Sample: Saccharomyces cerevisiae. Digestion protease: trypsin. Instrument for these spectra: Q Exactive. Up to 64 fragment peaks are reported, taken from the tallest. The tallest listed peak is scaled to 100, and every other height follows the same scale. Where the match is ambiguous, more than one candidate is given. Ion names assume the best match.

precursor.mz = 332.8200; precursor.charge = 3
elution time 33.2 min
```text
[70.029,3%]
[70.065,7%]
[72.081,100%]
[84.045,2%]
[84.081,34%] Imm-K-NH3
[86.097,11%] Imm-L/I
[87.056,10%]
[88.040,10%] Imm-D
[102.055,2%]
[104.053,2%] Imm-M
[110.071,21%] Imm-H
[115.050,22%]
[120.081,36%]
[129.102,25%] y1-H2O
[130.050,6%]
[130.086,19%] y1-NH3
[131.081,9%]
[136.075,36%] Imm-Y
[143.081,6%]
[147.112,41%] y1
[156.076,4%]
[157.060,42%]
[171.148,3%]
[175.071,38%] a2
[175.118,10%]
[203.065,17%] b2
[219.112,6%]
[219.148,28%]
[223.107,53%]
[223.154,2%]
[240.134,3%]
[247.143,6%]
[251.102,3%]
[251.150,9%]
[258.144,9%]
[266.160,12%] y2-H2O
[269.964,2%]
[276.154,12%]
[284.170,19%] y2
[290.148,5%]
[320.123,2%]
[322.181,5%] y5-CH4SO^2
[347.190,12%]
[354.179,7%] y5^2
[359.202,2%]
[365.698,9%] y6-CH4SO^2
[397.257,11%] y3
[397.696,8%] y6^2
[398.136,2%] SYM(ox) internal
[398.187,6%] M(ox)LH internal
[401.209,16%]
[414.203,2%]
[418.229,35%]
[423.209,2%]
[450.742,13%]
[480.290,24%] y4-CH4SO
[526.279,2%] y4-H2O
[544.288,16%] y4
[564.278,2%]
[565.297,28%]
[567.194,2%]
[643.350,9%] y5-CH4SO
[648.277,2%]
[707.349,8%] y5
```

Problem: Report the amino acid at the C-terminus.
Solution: Lysine [K].

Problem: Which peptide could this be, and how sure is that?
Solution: {"SDSYM(ox)LHK": 0.99}

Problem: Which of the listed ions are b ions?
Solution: b2.

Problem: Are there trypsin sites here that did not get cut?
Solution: It has none.

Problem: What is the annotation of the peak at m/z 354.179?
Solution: m/z 354.179 is y5^2: the last 5 residues (YMLHK), charge 2+.

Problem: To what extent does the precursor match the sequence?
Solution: Since the calculated m/z is 332.8200, the error works out to -0.1 ppm.